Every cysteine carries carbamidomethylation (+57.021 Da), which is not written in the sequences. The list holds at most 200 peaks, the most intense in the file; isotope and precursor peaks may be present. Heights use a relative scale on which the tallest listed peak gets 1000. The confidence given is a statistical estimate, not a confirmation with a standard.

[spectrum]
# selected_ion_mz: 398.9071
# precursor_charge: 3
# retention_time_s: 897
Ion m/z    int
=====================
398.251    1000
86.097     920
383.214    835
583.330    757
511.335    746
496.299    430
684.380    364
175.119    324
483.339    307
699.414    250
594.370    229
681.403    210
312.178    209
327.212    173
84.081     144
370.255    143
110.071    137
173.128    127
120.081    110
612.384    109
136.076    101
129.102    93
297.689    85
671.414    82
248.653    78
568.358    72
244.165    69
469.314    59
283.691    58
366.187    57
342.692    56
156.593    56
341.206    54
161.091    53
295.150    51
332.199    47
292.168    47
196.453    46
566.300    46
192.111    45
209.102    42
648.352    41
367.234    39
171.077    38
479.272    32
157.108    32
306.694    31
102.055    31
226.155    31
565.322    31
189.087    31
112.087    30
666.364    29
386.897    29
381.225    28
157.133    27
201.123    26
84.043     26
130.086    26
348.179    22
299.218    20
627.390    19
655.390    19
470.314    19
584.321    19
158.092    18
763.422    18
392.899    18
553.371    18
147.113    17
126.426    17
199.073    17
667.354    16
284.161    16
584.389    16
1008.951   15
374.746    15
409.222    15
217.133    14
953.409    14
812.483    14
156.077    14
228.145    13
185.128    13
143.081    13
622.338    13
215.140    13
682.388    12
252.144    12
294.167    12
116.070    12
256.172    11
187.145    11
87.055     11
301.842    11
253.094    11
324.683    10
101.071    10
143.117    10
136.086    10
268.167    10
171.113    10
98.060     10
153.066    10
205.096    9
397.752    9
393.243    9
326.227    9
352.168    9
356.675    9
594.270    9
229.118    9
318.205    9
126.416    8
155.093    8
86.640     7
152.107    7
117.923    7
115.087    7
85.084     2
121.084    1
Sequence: RAVALTSLAHR
Estimated probability: 0.99
Chemical formula: C51H91N19O14
Calculated mass: 1193.6993 Da
Bonds covered: 8 of 10
Source protein: Xaa-Pro aminopeptidase (SMACR_02260, A0A8S8ZKV1)
Measured neutral mass: 1193.699 Da
Peaks accounted for: 86.097 (immonium L/I) | 110.071 (immonium H) | 112.087 (immonium R-NH3) | 143.117 (int AV-CO) | 156.593 (y(2)^2+) | 157.108 (y(1)-H2O) | 157.133 (int AL-CO) | 158.092 (y(1)-NH3) | 161.091 (int TS-CO) | 171.077 (int TS-H2O) | 171.113 (int AV) | 173.128 (int SL-CO) | 175.119 (y(1)) | 185.128 (int AL) | 187.145 (int LT-CO) | 189.087 (int TS) | 192.111 (y(3)^2+) | 201.123 (int SL) | 209.102 (int AH) | 215.140 (int LT) | 228.145 (b(2)) | 248.653 (y(4)^2+) | 256.172 (b(5)^2+) | 292.168 (y(5)^2+) | 294.167 (y(2)-H2O) | 295.150 (y(2)-NH3) | 297.689 (b(6)-H2O^2+) | 299.218 (a(3)) | 306.694 (b(6)^2+) | 312.178 (y(2)) | 327.212 (b(3)) | 341.206 (b(7)-H2O^2+) | 342.692 (y(6)^2+) | 366.187 (y(3)-NH3) | 381.225 (b(4)-NH3) | 383.214 (y(3)) | 392.899 (parent-H2O^3+) | 409.222 (int SLAH) | 479.272 (y(4)-NH3) | 483.339 (a(5)) | 496.299 (y(4)) | 511.335 (b(5)) | 565.322 (y(5)-H2O) | 566.300 (y(5)-NH3) | 583.330 (y(5)) | 584.389 (a(6)) | 594.370 (b(6)-H2O) | 612.384 (b(6)) | 666.364 (y(6)-H2O) | 667.354 (y(6)-NH3) | 681.403 (b(7)-H2O) | 682.388 (b(7)-NH3) | 684.380 (y(6)) | 699.414 (b(7))

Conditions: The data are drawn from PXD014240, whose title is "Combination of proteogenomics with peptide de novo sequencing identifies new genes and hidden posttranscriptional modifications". Derived from Sordaria macrospora. Experimental condition: strain: R19027 (wild type); genotype: wild type; genome: PRJNA391581; material: mycelium; time: 7 days; medium: BMM liquid medium; method: trypsin digestion, pH 8. The sample was digested using trypsin.